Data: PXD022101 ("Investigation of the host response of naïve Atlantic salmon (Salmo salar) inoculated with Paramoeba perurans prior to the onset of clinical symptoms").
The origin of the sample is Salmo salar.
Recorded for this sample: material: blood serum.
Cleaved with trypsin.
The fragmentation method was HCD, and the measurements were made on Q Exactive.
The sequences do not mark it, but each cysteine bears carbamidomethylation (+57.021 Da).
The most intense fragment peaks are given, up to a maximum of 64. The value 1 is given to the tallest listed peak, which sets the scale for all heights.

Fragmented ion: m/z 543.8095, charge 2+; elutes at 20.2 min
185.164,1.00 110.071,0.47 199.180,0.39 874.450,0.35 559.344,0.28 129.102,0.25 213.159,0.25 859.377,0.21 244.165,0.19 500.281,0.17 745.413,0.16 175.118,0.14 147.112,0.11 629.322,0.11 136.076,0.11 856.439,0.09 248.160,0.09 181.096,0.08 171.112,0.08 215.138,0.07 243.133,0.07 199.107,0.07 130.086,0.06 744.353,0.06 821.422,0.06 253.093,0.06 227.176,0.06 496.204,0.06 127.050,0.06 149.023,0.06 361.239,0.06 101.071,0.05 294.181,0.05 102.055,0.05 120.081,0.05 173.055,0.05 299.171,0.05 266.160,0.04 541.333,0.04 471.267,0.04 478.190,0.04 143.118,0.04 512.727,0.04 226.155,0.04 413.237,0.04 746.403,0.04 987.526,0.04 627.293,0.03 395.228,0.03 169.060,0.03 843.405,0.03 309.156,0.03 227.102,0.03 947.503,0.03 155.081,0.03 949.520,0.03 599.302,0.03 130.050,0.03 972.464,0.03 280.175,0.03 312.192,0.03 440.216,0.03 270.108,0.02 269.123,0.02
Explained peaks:
102.055 → Imm-E
129.102 → y1-H2O
130.086 → y1-NH3
147.112 → y1
185.164 → a2
213.159 → b2
248.160 → y2
280.175 → y5^2
294.181 → int. PTI-H2O
312.192 → int. PTI
361.239 → y3
413.237 → int. PTIT
541.333 → y5-H2O
559.344 → y5
745.413 → y7
856.439 → y8-H2O
874.450 → y8
987.526 → y9
Peptide candidates:
- VIEGEPTITK, probability 90%
Elemental formula: C48H83N11O17; Theoretical neutral mass: 1085.5968 Da; Error: +7.0 ppm; Intensity explained: 46%; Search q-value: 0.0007; Organism: Salmo salar